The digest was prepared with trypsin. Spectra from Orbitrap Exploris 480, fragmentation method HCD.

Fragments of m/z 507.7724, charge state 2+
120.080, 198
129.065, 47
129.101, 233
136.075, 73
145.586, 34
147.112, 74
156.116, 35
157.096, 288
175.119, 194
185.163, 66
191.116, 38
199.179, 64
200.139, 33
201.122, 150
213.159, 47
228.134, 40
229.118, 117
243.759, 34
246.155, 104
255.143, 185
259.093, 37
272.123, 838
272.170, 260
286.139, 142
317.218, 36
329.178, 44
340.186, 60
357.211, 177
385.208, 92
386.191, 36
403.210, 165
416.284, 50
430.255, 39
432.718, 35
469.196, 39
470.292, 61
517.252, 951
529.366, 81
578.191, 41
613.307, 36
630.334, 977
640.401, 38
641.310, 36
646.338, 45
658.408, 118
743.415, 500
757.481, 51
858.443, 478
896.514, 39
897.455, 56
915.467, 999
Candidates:
#1 VGDLLNMPR: confident
Precursor error: -2.5 ppm; Share of listed intensity explained: 80%; Backbone bonds with an ion: 8 of 8
Peak labels:
* 175.12 = y1
* 272.17 = y2
* 403.21 = y3
* 517.25 = y4
* 630.33 = y5
* 743.42 = y6
* 858.44 = y7
* 915.47 = y8
* 157.10 = b2
* 272.12 = b3
* 385.21 = b4
* 255.14 = y2-17
* 613.31 = y5-17
* 897.46 = y8-18
* 129.10 = a2
* 357.21 = a4
* 200.14 = int LN-28
* 201.12 = int DL-28
* 228.13 = int LN
* 229.12 = int DL
* 286.14 = int GDL